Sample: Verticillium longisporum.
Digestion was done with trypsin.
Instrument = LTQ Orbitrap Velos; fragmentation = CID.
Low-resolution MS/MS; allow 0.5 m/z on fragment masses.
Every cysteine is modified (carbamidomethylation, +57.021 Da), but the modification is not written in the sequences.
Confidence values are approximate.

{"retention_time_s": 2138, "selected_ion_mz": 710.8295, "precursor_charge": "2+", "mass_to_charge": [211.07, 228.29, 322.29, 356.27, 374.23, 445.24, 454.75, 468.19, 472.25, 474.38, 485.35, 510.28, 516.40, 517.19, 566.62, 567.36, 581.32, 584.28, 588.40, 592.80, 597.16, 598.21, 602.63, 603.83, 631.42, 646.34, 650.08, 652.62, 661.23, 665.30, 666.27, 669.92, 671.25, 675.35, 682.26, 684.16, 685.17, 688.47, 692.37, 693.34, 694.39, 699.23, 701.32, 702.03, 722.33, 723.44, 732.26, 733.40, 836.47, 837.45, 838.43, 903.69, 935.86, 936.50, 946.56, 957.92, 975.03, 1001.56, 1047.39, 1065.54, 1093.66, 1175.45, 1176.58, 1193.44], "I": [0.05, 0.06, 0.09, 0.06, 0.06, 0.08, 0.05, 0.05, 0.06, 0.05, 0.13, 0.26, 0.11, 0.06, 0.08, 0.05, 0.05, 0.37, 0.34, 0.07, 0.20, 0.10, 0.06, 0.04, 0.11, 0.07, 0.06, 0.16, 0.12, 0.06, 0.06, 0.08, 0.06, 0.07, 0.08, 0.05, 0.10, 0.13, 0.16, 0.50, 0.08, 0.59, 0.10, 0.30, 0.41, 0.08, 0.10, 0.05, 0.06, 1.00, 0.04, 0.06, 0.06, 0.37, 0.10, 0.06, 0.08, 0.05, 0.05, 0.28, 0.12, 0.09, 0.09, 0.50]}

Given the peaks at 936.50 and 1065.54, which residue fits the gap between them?
The difference is 129.04, which corresponds to glutamate (E), residue mass 129.04.

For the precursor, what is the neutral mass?
Neutral mass: 1419.644 Da; formula: (m/z − 1.00728) × 2.

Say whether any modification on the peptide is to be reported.
No, none.

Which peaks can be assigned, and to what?
y2 +FR 322.29, y4 +GM 510.28, y6 +PD 722.33, y7 +D 837.45, y8 +V 936.50, y9 +E 1065.54, y10 +Q 1193.44, y10^2 597.16, y11^2 +Q 661.23, b2 +VQ 228.29, b3 +Q 356.27, b4 +E 485.35, b5 +V 584.28, b6 +D 699.23, y9-H2O 1047.39, y10-H2O 1175.45, y10-NH3 1176.58, y10-H2O^2 588.40, b2-NH3 211.07, b4-NH3 468.19, b5-NH3 567.36, b6-NH3 682.26, p-H2O^2 702.03, y6 M+1 723.44, y7 M+1 838.43

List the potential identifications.
#1 VQQEVDPDGMFR (high)